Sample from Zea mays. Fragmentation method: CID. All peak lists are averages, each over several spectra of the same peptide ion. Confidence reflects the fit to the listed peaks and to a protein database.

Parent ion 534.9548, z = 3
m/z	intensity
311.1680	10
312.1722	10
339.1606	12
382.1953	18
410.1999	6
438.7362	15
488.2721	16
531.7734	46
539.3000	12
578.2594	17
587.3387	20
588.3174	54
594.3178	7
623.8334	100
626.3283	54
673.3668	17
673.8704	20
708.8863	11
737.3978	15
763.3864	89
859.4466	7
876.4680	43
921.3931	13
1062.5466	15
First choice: EGAVALWLHSLNHR - confident, 99%
Molecular formula: C72H111N23O19; Calculated mass: 1601.8427 Da; Bonds covered: 11 of 13
Peak annotations: y2 +HR (312.1722), y4 +LN (539.3000), y5 +S (626.3283), y6 +H (763.3864), y6++ (382.1953), y7 +L (876.4680), y7++ (438.7362), y8 +W (1062.5466), y8++ (531.7734), y9++ +L (588.3174), y10++ +A (623.8334), y11++ +V (673.3668), y12++ +A (708.8863), y13++ +G (737.3978), y7-NH3 (859.4466), b4-H2O (339.1606), b5-H2O (410.1999), y11++ iso1 (673.8704)